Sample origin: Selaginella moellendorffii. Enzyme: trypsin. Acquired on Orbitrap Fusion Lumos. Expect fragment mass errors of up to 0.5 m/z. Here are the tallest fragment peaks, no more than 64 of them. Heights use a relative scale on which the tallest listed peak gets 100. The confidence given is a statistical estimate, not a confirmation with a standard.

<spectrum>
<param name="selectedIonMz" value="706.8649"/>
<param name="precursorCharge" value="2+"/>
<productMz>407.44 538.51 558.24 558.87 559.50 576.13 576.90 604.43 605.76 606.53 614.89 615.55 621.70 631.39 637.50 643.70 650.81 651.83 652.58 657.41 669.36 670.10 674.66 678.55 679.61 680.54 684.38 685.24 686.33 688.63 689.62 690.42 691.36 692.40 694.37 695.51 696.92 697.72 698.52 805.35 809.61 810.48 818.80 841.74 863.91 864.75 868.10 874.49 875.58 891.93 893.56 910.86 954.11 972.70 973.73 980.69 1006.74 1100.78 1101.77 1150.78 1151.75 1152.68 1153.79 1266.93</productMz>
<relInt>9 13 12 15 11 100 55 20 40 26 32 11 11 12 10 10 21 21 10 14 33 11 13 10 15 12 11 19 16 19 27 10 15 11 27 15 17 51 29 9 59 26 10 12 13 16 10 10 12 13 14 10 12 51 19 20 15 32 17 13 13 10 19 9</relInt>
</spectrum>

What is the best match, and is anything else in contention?
LAQQYGDVMFLK (confidence 99%)

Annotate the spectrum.
- 407.44: y3
- 538.51: y4
- 637.50: y5
- 809.61: y7
- 972.70: y8
- 1100.78: y9
- 614.89: y10^2+
- 604.43: b5
- 875.58: b8
- 1006.74: b9
- 1153.79: b10
- 1266.93: b11
- 697.72: precursor-18^2+
- 810.48: y7 M+1
- 973.73: y8 M+1
- 1101.77: y9 M+1

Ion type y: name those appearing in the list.
y3, y4, y5, y7, y8, y9 and y10.